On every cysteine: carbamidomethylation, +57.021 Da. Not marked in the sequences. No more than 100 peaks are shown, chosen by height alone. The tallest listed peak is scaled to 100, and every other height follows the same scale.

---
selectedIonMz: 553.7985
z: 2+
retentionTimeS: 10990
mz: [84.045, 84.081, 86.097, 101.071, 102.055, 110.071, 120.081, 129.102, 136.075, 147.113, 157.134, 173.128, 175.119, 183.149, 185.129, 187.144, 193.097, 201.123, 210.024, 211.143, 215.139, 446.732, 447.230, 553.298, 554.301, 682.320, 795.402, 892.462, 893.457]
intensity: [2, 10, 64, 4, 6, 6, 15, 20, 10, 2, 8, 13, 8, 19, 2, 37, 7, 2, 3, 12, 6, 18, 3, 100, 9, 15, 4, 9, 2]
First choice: TLPLFEAMGK 90%
Chemical formula: C51H83N11O14S
Calculated mass: 1105.5842 Da
Matched intensity: 58%
Backbone bonds with an ion: 4 of 9
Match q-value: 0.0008
Source protein: Tartronate semialdehyde reductase (glxR, Q88F01)
Residues: 147-156
Precursor neutral mass: 1105.582 Da
Peak assignments: 147.113 y1 +K, 682.320 y6, 795.402 y7 +L, 892.462 y8 +P, 446.732 y8²⁺, 215.139 b2 +TL, 129.102 y1-H2O, 187.144 a2, 183.149 internal LP-CO, 211.143 internal LP, 84.045 imm E-H2O, 84.081 imm K-NH3, 86.097 imm L/I, 102.055 imm E, 120.081 imm F, 447.230 y8²⁺ isotope

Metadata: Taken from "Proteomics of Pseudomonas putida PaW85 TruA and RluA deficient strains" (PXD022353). Source organism: Pseudomonas putida KT2440. Recorded for this sample: strain: PaW85 (KT2440 isogenic); material: whole cells; genotype: truA deletion; medium: M9 glucose + casamino acids; time: mid-log phase. enzyme=trypsin. Instrument for these spectra: LTQ Orbitrap XL.